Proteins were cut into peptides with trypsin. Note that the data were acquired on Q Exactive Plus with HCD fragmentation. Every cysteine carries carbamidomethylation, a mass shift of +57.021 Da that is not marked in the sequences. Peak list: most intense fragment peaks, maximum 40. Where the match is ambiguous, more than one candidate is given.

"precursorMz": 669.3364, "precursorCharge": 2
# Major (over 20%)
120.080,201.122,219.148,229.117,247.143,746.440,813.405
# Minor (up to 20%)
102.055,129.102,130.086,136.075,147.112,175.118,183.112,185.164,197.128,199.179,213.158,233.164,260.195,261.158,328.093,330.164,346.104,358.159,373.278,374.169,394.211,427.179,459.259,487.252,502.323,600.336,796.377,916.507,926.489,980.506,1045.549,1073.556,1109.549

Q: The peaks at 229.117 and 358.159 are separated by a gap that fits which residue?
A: The gap equals 129.042 and corresponds to glutamate (E), which has a residue mass of 129.043.

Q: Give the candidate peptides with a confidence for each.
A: DIESM(ox)PFEIIK
Chance of being right: 99%

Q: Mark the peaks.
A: 102.055 = immonium E | 120.080 = immonium F | 129.102 = y(1)-18 | 130.086 = y(1)-17 | 147.112 = y(1) | 201.122 = a(2) | 229.117 = b(2) | 260.195 = y(2) | 330.164 = a(3) | 358.159 = b(3) | 373.278 = y(3) | 374.169 = PFE internal | 427.179 = b(4)-18 | 487.252 = PFEI internal | 502.323 = y(4) | 600.336 = PFEII internal | 746.440 = y(6) | 916.507 = y(8)-64 | 980.506 = y(8) | 1045.549 = y(9)-64 | 1109.549 = y(9)

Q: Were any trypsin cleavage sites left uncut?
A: No.

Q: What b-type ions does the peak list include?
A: b2 and b3.

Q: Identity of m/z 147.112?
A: The ion y(1) gives the peak at m/z 147.112; it corresponds to the last residue (K), charge 1+.